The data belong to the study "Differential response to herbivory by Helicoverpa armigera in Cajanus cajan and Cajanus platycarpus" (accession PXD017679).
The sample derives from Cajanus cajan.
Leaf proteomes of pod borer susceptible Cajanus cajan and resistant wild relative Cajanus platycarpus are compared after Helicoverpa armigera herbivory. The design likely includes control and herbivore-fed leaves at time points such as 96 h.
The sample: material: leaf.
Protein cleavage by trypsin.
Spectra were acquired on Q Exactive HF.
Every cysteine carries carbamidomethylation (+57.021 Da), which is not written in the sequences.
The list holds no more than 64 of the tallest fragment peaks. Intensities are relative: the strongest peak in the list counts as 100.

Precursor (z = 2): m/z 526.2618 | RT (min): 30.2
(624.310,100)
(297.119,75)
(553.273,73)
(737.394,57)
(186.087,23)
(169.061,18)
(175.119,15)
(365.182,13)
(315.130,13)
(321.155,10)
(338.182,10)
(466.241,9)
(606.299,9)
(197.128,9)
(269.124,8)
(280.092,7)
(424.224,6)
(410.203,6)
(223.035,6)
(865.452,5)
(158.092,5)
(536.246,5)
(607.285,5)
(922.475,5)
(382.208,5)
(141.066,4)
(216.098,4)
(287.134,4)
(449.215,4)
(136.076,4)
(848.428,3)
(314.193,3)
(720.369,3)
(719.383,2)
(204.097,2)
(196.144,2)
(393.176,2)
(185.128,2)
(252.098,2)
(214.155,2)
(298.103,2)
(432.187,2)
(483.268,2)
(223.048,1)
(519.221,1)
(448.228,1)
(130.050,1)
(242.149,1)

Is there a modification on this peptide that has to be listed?
Negative.

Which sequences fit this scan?
EGQLASQYR, 0.99

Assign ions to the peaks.
ion	m/z
y1	175.119
y2	338.182
y3	466.241
y4	553.273
y5	624.310
y6	737.394
y7	865.452
y8	922.475
b3	315.130
y1-NH3	158.092
y2-NH3	321.155
y3-H2O	448.228
y3-NH3	449.215
y4-NH3	536.246
y5-H2O	606.299
y5-NH3	607.285
y6-H2O	719.383
y6-NH3	720.369
y7-NH3	848.428
y7-H2O++	424.224
b2-H2O	169.061
b3-H2O	297.119
b3-NH3	298.103
b4-H2O	410.203
a3	287.134
internal LA	185.128
internal GQ	186.087
internal QL-CO	214.155
internal SQ	216.098
internal QL	242.149
imm Y	136.076

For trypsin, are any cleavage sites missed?
No missed sites.

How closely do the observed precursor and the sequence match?
Calculation gives m/z 526.2620, hence an error of -0.4 ppm.

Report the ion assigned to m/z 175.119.
Ion: y1. m/z: 175.119. Corresponds to the last residue (R), charge 1+.